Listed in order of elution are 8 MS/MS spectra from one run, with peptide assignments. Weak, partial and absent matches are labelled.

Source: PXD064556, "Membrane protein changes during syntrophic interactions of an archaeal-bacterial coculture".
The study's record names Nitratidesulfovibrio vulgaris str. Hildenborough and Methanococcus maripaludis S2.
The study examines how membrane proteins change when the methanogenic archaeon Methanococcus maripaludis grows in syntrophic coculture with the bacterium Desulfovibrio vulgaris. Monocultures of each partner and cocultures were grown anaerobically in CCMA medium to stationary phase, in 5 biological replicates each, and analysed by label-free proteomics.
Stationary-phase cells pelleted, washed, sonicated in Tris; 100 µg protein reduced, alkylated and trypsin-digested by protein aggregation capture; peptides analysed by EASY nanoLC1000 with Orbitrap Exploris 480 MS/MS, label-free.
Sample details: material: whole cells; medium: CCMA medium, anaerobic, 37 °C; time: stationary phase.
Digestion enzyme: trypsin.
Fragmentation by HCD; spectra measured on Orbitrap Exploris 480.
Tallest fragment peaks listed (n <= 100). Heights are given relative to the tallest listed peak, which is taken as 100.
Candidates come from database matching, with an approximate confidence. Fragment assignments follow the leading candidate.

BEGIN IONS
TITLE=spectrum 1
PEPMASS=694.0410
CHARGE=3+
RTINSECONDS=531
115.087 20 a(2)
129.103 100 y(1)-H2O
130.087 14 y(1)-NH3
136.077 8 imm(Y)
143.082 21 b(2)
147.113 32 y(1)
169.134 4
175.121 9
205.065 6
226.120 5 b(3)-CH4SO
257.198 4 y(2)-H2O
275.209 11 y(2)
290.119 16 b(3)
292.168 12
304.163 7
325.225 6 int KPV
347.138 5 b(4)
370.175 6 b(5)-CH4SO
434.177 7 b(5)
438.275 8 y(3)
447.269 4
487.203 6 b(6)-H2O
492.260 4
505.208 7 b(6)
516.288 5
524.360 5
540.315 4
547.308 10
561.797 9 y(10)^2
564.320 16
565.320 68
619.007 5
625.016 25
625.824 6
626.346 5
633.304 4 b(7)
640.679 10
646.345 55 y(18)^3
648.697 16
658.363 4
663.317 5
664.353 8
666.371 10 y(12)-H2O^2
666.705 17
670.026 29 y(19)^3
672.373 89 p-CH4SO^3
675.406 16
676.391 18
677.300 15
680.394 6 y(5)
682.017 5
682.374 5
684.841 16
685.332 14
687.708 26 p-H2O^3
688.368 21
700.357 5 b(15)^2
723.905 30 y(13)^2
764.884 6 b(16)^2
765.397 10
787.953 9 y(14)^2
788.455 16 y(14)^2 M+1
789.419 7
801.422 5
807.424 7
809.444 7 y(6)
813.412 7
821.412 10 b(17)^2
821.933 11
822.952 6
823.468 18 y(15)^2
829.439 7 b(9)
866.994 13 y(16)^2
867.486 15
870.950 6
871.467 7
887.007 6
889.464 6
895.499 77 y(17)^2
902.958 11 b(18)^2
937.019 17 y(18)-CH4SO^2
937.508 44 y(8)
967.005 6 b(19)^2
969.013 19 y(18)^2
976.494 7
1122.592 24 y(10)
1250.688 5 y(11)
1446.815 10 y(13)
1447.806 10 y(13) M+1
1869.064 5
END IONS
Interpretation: AAM(ox)GSAKPVKGQGAEELYKK selected as M+1 - 99%
Molecular formula: C90H151N25O29S
Intensity explained: 64%
Neutral mass: 2079.101 Da (M+1 peak)

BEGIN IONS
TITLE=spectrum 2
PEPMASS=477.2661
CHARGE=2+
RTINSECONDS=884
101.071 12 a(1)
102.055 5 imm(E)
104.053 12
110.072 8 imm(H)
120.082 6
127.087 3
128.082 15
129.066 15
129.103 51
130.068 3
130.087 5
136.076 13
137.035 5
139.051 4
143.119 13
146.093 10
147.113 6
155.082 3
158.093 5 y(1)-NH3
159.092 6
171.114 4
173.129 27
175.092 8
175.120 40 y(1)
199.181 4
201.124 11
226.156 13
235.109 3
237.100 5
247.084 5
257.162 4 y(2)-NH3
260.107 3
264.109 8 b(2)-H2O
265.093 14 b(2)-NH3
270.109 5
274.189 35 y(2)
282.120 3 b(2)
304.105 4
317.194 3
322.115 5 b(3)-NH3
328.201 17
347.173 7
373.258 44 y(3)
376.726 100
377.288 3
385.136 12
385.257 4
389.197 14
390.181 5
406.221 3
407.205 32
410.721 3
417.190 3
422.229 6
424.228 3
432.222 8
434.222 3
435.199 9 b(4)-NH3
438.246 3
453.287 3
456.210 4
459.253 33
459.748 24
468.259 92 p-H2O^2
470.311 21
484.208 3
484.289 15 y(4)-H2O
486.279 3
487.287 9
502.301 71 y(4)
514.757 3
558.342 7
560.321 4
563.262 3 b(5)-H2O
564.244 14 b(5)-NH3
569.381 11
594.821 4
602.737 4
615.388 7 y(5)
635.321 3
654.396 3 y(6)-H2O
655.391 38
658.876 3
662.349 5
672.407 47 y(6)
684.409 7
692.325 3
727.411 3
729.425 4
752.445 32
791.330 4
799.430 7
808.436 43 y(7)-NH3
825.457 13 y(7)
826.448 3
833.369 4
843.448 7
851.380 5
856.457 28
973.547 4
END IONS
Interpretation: QH(ox)GIEVVR - 90%
Molecular formula: C40H68N14O13
Intensity explained: 39%
Neutral mass: 952.518 Da

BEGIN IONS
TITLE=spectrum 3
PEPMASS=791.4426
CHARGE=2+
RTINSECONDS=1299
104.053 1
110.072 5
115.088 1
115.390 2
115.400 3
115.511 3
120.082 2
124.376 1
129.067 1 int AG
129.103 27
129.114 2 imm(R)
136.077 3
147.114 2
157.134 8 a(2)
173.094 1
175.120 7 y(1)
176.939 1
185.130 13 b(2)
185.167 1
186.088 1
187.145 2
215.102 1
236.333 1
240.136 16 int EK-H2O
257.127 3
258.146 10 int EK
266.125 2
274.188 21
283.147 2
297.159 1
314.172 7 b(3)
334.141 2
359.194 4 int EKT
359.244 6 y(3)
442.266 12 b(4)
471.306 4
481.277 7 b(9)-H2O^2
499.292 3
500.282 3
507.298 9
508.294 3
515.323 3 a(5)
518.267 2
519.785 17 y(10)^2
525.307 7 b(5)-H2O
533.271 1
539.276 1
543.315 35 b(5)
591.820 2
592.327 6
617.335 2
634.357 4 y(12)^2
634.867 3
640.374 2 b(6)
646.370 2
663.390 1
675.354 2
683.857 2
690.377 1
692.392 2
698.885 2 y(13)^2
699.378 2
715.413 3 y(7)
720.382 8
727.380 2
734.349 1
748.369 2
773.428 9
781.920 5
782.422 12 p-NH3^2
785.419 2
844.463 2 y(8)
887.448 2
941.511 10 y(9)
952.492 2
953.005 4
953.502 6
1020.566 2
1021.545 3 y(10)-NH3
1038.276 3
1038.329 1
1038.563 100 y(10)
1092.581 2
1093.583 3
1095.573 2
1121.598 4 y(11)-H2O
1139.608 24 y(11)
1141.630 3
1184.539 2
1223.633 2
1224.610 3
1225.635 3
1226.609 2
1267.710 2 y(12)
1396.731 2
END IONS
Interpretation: ALEKTPPELAGDIAR selected as M+1 - 99%
Molecular formula: C69H117N19O23
Intensity explained: 61%
Neutral mass: 1580.871 Da (M+1 peak)

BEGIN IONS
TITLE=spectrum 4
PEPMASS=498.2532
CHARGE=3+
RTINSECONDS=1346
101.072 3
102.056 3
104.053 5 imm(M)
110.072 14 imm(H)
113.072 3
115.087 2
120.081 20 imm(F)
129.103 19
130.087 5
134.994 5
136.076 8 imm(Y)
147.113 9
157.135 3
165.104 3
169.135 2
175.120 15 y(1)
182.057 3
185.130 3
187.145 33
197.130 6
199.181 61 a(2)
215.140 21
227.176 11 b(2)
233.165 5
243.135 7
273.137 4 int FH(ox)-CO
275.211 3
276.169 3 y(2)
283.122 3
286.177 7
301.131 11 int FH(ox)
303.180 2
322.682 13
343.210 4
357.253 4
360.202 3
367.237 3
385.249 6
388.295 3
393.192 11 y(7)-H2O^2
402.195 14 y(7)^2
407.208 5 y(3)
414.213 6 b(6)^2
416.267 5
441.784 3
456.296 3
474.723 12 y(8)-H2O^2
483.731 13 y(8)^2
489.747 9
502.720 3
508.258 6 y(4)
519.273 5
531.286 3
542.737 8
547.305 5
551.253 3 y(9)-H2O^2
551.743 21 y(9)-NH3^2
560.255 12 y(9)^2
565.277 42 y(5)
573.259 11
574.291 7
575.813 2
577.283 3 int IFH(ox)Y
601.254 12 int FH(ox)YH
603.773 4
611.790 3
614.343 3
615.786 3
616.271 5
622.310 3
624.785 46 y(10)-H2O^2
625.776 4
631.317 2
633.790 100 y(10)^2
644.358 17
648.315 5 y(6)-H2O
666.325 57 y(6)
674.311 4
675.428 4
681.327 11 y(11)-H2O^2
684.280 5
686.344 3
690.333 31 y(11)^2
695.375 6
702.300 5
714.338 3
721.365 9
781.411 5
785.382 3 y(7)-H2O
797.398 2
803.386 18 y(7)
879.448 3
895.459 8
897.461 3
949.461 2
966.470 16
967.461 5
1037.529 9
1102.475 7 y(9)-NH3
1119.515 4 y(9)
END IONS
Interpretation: IIFH(ox)YHTGTMTR - 90%
Molecular formula: C67H101N19O18S
Intensity explained: 61%
Neutral mass: 1491.738 Da

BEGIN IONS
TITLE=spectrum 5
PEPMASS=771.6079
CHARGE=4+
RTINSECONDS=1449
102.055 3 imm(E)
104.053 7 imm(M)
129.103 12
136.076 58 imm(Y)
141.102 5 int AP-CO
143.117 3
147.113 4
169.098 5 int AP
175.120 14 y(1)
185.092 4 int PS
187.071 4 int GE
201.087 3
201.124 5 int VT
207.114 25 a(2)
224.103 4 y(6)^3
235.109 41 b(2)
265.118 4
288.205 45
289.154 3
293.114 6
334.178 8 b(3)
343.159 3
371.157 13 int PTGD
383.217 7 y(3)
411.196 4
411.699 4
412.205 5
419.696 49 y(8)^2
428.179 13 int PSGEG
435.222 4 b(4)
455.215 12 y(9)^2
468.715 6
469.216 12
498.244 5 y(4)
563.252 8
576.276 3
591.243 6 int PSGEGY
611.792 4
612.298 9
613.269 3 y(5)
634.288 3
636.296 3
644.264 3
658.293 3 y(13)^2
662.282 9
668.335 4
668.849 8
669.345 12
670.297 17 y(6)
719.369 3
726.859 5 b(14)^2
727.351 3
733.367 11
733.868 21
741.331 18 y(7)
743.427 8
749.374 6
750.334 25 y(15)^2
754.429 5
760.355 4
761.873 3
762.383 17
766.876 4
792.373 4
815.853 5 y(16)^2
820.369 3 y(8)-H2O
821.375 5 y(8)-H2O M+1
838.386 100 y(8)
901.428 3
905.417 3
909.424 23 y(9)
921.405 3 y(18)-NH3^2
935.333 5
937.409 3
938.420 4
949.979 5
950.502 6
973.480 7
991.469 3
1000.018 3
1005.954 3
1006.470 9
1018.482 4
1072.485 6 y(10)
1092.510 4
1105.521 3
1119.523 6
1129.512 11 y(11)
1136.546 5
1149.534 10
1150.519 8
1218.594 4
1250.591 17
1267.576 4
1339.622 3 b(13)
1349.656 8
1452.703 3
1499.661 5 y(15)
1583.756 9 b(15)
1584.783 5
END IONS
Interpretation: YAVTGTGYRPTGDIMPSGEGYAPAGDDAHR selected as M+1 - 99%
Molecular formula: C132H196N38O46S
Intensity explained: 57%
Neutral mass: 3082.402 Da (M+1 peak)

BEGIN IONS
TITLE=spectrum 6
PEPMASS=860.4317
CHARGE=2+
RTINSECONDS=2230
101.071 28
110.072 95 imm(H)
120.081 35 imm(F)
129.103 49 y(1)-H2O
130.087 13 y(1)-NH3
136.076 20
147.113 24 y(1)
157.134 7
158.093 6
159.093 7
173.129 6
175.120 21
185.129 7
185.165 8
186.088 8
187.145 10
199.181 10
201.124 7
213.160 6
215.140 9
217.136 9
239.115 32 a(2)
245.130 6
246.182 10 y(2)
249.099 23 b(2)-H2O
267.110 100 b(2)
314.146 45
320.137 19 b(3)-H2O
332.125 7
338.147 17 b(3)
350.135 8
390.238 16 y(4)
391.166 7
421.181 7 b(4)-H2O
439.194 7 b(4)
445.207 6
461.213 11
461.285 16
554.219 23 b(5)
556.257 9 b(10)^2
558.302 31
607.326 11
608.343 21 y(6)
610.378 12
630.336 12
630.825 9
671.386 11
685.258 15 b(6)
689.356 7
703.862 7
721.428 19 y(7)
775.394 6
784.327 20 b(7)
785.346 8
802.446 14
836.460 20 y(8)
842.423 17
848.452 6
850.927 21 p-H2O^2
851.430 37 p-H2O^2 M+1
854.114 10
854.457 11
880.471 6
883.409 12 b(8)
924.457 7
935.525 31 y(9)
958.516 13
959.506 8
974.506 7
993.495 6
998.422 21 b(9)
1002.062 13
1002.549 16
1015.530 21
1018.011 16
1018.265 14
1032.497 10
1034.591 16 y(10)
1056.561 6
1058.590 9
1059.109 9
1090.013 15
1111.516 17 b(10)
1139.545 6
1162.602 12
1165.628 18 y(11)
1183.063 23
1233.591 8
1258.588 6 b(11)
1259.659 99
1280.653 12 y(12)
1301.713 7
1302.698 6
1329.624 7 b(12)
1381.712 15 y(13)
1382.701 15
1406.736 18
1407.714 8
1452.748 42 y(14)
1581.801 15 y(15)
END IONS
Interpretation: HEATDMVVDLFAGSVK selected as M+1 - 99%
Molecular formula: C75H119N19O25S
Intensity explained: 51%
Neutral mass: 1718.849 Da (M+1 peak)

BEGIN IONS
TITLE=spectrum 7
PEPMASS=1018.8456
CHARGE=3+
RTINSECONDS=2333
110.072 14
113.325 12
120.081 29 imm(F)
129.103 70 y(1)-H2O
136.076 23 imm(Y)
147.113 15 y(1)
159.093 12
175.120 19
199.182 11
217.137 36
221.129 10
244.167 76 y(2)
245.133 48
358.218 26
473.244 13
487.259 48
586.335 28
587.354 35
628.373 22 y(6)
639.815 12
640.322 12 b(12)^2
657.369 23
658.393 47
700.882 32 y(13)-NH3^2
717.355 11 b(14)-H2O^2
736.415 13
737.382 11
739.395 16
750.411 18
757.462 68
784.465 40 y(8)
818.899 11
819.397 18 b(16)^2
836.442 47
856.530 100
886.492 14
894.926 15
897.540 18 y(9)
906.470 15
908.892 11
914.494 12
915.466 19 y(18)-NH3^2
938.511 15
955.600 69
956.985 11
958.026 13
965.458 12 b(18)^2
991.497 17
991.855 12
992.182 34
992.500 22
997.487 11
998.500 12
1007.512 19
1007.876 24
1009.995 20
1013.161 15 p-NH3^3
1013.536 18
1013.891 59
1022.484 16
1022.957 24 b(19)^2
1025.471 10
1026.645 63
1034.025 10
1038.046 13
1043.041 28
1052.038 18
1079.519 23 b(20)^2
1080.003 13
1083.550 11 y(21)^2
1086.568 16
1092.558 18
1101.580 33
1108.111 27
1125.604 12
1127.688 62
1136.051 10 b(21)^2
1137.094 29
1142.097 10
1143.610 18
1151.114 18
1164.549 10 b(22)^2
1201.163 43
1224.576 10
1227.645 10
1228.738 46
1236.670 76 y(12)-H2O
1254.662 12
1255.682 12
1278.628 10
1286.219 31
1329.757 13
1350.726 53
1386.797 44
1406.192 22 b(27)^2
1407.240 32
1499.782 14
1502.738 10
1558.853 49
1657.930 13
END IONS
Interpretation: VREGKDGFGFN(deam)AATGEYEDLIGVGVIDPK - 35%
Neutral mass: 3053.515 Da

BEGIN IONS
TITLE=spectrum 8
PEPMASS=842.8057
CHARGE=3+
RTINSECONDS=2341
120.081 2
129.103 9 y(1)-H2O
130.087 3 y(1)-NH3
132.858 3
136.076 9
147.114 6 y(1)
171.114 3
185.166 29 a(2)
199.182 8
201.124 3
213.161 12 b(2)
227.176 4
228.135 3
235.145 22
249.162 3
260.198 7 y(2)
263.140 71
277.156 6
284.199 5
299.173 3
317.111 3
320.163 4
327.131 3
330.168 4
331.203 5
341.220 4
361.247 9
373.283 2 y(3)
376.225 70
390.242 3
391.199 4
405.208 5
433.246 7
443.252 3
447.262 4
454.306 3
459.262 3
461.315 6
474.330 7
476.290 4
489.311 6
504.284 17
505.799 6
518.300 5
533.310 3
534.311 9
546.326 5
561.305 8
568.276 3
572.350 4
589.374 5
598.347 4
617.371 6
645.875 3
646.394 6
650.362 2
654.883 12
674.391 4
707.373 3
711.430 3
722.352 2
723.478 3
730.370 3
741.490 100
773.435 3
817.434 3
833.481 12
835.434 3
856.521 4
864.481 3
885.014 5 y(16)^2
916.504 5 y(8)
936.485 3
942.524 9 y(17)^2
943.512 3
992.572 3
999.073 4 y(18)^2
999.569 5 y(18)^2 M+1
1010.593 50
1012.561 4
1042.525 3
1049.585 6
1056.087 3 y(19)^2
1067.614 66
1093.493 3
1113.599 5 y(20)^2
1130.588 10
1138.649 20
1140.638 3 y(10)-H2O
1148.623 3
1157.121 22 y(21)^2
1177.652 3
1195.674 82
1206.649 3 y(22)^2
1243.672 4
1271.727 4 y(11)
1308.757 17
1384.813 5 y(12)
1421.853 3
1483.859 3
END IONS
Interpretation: IVSDNLDADVVLINKGEDLEILK selected as M+1 - 90%
Molecular formula: C111H189N27O39
Intensity explained: 15%
Neutral mass: 2525.395 Da (M+1 peak)